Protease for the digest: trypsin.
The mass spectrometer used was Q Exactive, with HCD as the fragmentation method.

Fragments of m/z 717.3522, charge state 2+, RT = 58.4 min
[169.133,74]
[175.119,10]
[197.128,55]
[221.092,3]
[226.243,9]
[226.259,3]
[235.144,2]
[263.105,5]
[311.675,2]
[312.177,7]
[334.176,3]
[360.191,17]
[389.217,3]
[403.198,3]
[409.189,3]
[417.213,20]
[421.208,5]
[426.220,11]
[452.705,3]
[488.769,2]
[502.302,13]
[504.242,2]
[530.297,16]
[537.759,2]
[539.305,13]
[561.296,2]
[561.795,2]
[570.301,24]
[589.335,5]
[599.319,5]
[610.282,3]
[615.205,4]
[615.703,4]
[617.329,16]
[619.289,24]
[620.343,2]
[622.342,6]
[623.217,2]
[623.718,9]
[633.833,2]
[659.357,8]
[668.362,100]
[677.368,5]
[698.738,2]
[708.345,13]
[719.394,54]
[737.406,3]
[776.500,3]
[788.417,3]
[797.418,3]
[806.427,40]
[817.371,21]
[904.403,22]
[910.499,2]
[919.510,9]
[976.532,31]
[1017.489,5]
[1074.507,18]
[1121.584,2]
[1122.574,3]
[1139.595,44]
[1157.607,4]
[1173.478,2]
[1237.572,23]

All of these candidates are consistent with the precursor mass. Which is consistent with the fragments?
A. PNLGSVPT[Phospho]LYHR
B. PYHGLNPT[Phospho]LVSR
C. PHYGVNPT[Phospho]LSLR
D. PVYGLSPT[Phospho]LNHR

D
Match counts for b and y ions: 2 for A, 1 for B, 1 for C and 18 for D.

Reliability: very high, 99%
Matched peaks: a2 169.133 | y1 175.119 | b2 197.128 | YG internal 221.092 | y2 312.177 | YGL internal 334.176 | b3 360.191 | a4 389.217 | y6(2+) 409.189 | b4 417.213 | YGLS internal 421.208 | y3 426.220 | y7(2+) 452.705 | y9-H3PO4(2+) 488.769 | a5 502.302 | b5 530.297 | y9(2+) 537.759 | y4 539.305 | y10-H3PO4(2+) 570.301 | a6 589.335 | b6-H2O 599.319 | y10-H2O(2+) 610.282 | b6 617.329 | y10(2+) 619.289 | y5-H3PO4 622.342 | prec-H3PO4(2+) 668.362 | prec-H2O(2+) 708.345 | y6-H3PO4 719.394 | b8-H3PO4 797.418 | y7-H3PO4 806.427 | y6 817.371 | y7 904.403 | b9-H3PO4 910.499 | y8-H3PO4 919.510 | y9-H3PO4 976.532 | y8 1017.489 | y9 1074.507 | y10-H3PO4 1139.595 | y10 1237.572